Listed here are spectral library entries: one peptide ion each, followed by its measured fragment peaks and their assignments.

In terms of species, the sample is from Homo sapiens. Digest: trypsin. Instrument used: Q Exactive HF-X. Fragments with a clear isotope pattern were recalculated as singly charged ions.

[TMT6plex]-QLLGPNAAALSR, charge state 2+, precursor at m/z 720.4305
-----
102.055 | 14
110.072 | 100
112.087 | 3 R-NH3 immonium
115.087 | 3
120.081 | 3
136.076 | 3
158.093 | 8 y1-NH3
166.062 | 5
173.150 | 3
175.119 | 39 y1
181.061 | 4
181.109 | 10
199.072 | 4
201.124 | 4
207.088 | 4
209.104 | 17
209.140 | 4
217.083 | 28
230.171 | 40 whole tag
237.135 | 7
241.083 | 6
245.078 | 56
248.182 | 5
271.176 | 6
288.204 | 4
300.157 | 8
330.235 | 6 a1
356.110 | 5
358.230 | 17 b1
366.179 | 4
374.121 | 40
376.277 | 8
384.261 | 4
401.288 | 11
445.263 | 6
471.315 | 9 b2
483.782 | 8
515.305 | 3
583.255 | 4
584.399 | 6 b3
587.354 | 5
588.357 | 8
611.252 | 5
641.420 | 4 b4
677.358 | 5
701.438 | 4
757.459 | 12
758.393 | 10
758.464 | 40
764.452 | 4
828.497 | 15
829.500 | 56
856.467 | 7 y9
923.554 | 8 b7
946.559 | 5
965.556 | 5
966.559 | 14
967.562 | 34
969.547 | 6 y10
1065.628 | 10 b9
1082.635 | 6 y11
1281.730 | 7
1284.740 | 12
1439.863 | 21 p
-----
Est. probability: 90%
Alternative assignments: [TMT6plex]-QLLGPNAAASLR (confidence 5%)

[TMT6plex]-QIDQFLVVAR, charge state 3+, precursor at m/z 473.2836
-----
101.071 | 6 Q immonium
103.054 | 3
112.076 | 2
114.066 | 3
116.071 | 2
120.081 | 100 F immonium
133.061 | 16
133.101 | 2
136.076 | 8
158.093 | 6 y1-NH3
171.113 | 3 internal-VA
171.150 | 6 internal-VV-CO
173.150 | 2
175.119 | 24 y1
177.103 | 4
185.165 | 6 internal-LV-CO
186.124 | 2
199.145 | 5 internal-VV
205.098 | 2
213.160 | 6 internal-LV
213.650 | 2
218.155 | 3
221.129 | 2
222.163 | 6
229.130 | 12 y2-NH3
230.171 | 23 whole tag
231.114 | 2
233.165 | 3 internal-FL-CO
244.093 | 2 internal-DQ
246.157 | 8 y2
261.161 | 5 internal-FL
303.207 | 2
303.224 | 2
328.130 | 2
328.199 | 6 y3-NH3
330.235 | 7 a1
331.219 | 13
345.225 | 23 y3
358.229 | 38 b1
376.277 | 7
386.262 | 2
388.260 | 6
416.308 | 4
426.292 | 2
443.320 | 4 a2
444.296 | 54 y4
454.287 | 2 b2-NH3
471.314 | 16 b2
557.378 | 29 y5
581.378 | 2
586.341 | 49 b3
603.368 | 10
607.366 | 2
608.370 | 6
609.373 | 8
664.388 | 4
665.392 | 11
666.394 | 20
686.405 | 8 a4
704.448 | 9 y6
714.400 | 33 b4
785.469 | 4
833.473 | 5 a5
861.470 | 8 b5
-----
Est. probability: 99%

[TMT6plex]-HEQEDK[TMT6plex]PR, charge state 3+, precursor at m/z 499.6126
-----
110.072 | 100 H immonium
115.087 | 6
116.017 | 10
133.043 | 32
133.061 | 20
136.076 | 55
157.109 | 9 y1-H2O
158.093 | 22 y1-NH3
159.077 | 9
173.151 | 7
175.119 | 71 y1
214.643 | 82
214.653 | 21
214.660 | 9
215.521 | 11
215.527 | 12
215.533 | 11
215.545 | 6
225.100 | 9
230.171 | 66 whole tag
248.071 | 8
255.813 | 21
272.136 | 23
272.173 | 19 y2
276.065 | 16
289.163 | 39
296.107 | 14
311.158 | 9
315.219 | 19 y3++
338.167 | 21
367.230 | 14 b1
388.206 | 7
397.212 | 31
418.716 | 8
422.717 | 12
431.724 | 53
431.775 | 8
435.200 | 16
452.227 | 57
475.240 | 11
496.273 | 6 b2
497.741 | 12
509.750 | 29
511.738 | 24
520.746 | 15
527.317 | 11
555.311 | 24
572.335 | 9
581.317 | 6
612.257 | 44
612.331 | 27
638.348 | 14
656.358 | 33
727.284 | 21
747.412 | 67
765.422 | 50
798.321 | 16
868.402 | 9 b5
880.449 | 62
1018.492 | 21
1109.504 | 52
1180.539 | 21
1341.708 | 31
1496.827 | 80 p
-----
Est. probability: 95%

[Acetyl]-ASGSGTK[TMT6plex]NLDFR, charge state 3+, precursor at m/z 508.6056
-----
101.071 | 8
102.055 | 3
110.072 | 25
112.087 | 3 R-NH3 immonium
113.107 | 3
113.116 | 3
114.055 | 9 b1
117.066 | 4
120.081 | 20 F immonium
136.076 | 6
141.103 | 6
145.061 | 7
158.093 | 8 y1-NH3
169.098 | 5
173.150 | 5
175.119 | 24 y1
176.160 | 4
183.077 | 8 b2-H2O
186.153 | 6
188.160 | 6
190.098 | 4
212.103 | 5
229.167 | 4
230.171 | 100 whole tag
240.098 | 8 b3-H2O
248.182 | 6
273.213 | 5
301.208 | 9
305.162 | 7 y2-NH3
307.685 | 7
313.245 | 6
322.188 | 70 y2
330.271 | 5
345.198 | 3
358.230 | 7
376.277 | 37
386.261 | 5
433.298 | 5
437.215 | 6 y3
458.282 | 3
473.287 | 3
499.346 | 5
505.298 | 4
516.372 | 4
529.318 | 4
561.394 | 10
563.304 | 7
634.340 | 3
664.343 | 4 y5
674.478 | 3
803.538 | 3
815.542 | 11
858.491 | 3
928.639 | 4
930.569 | 42
1031.616 | 11
1059.611 | 49
1130.687 | 12
1140.718 | 4
1158.681 | 18
1179.673 | 4 y8
1229.717 | 12
1246.744 | 4
1366.840 | 25
-----
Est. probability: 99%

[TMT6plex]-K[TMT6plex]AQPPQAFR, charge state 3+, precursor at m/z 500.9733
-----
101.071 | 19 Q immonium
110.072 | 100
112.087 | 7 R-NH3 immonium
115.087 | 5
116.071 | 6
120.081 | 13 F immonium
158.093 | 9 y1-NH3
175.120 | 66 y1
186.154 | 4
188.160 | 4
195.113 | 4
214.645 | 6
221.104 | 8
230.171 | 65 whole tag
235.120 | 5
242.630 | 13
294.219 | 5 b1++
305.162 | 4 y2-NH3
310.140 | 7
315.260 | 7
327.167 | 7
343.255 | 24
370.173 | 5
376.277 | 11
387.200 | 16
407.193 | 7
409.232 | 7
424.220 | 11
429.302 | 4
456.340 | 34
466.242 | 4
467.226 | 11
473.330 | 5
484.253 | 38
527.377 | 42
544.404 | 11
559.435 | 11 a1
563.295 | 5
564.277 | 5
581.306 | 73
618.338 | 10 y5
627.441 | 9
630.473 | 10 a2
655.436 | 41
658.467 | 11 b2
672.462 | 15
675.494 | 4
715.391 | 20 y6
755.500 | 8
758.532 | 26 a3
783.496 | 25
786.526 | 47 b3
830.589 | 10
883.578 | 5 b4
914.488 | 6 y8
1080.698 | 5 a6
1108.692 | 15 b6
1179.728 | 4 b7
1186.657 | 7
1192.672 | 5
1342.782 | 19
1344.787 | 32
1500.909 | 39 p
1514.899 | 4
-----
Est. probability: 99%

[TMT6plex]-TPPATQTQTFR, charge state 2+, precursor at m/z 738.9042
-----
101.071 | 5 Q immonium
102.055 | 13
110.072 | 8
112.087 | 4 R-NH3 immonium
120.081 | 4 F immonium
158.093 | 6 y1-NH3
169.098 | 6
173.150 | 15
175.120 | 25 y1
175.157 | 7
176.160 | 9
186.154 | 6
188.160 | 6
199.072 | 4
215.140 | 4
230.114 | 4
230.171 | 100 whole tag
248.182 | 6
255.146 | 9
259.198 | 6
272.172 | 4
287.193 | 23
300.156 | 5
303.224 | 45 a1
305.162 | 4 y2-NH3
313.208 | 4
331.219 | 55 b1
350.240 | 8
376.277 | 11
470.278 | 7
520.802 | 6
543.326 | 4
546.346 | 4
552.801 | 5
596.360 | 10 b4
617.324 | 4
631.321 | 9
633.832 | 8
642.837 | 11
652.342 | 5 y5
657.378 | 12
675.389 | 80
697.409 | 4 b5
724.364 | 5
735.338 | 7
743.407 | 8
881.449 | 7 y7
952.486 | 8 y8
1022.448 | 4
1049.540 | 34 y9
1067.589 | 17
1102.567 | 9
1129.568 | 11 y10-NH3
1131.586 | 7
1146.594 | 93 y10
1168.636 | 8
1196.631 | 16
1247.639 | 6
1277.651 | 5
1319.681 | 19
1321.693 | 8
1322.588 | 4
1322.674 | 8
1432.779 | 11
-----
Est. probability: 99%